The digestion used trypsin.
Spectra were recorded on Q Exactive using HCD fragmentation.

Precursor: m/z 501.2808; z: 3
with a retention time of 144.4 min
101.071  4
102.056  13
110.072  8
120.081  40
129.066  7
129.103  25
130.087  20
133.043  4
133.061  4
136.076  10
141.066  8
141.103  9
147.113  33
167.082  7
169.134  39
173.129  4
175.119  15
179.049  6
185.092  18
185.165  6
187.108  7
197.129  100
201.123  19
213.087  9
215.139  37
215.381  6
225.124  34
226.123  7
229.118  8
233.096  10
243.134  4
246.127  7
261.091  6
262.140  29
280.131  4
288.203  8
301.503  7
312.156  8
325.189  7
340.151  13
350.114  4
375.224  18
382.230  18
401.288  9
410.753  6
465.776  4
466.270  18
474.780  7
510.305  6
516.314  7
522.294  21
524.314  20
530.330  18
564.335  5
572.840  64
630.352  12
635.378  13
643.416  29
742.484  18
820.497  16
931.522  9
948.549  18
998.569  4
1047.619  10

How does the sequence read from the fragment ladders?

Converting the precursor at m/z 501.2808 (3+) to neutral mass gives 1500.821 Da.

Reading from the C-terminal end, the y series starts at water plus a proton (19.018):
y1 147.113: +128.095 = K
y2 262.140: +115.027 = D
y3 375.224: +113.084 = L/I
y4 522.294: +147.070 = F
y5 635.378: +113.084 = L/I
y6 820.497: +185.119 = K(+57.02)
y7 948.549: +128.052 = Q
y8 1047.619: +99.070 = V
What is left from the last y ion to MH+: 454.21 = a gap (residues unknown)

Combined: <gap 454.21>VQK(+57.02)LFLDK. These steps give only the mass of each gap. L is written for L/I.

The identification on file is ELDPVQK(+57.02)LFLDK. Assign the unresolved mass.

454.21 = ELDP (calculated 454.206)
Its calculated mass is 1500.819 Da, and the precursor gives 1500.821.

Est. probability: 0.90
Fragment ions:
* 101.071 = immonium Q
* 102.056 = a1
* 120.081 = immonium F
* 129.103 = y1-H2O
* 130.087 = y1-NH3
* 147.113 = y1
* 169.134 = int PV-CO
* 185.092 = int DP-CO
* 197.129 = int PV
* 201.123 = int LD-CO
* 213.087 = int DP
* 215.139 = a2
* 225.124 = b2-H2O
* 229.118 = int LD
* 243.134 = b2
* 262.140 = y2
* 312.156 = int DPV
* 325.189 = int PVQ
* 340.151 = b3-H2O
* 375.224 = y3
* 382.230 = y9+++
* 410.753 = y6++
* 465.776 = y7-H2O++
* 466.270 = y7-NH3++
* 474.780 = y7++
* 510.305 = int PVQK(+57.02)
* 522.294 = y4
* 524.314 = y8++
* 572.840 = y9++
* 630.352 = y10++
* 635.378 = y5
* 820.497 = y6
* 931.522 = y7-NH3
* 948.549 = y7
* 1047.619 = y8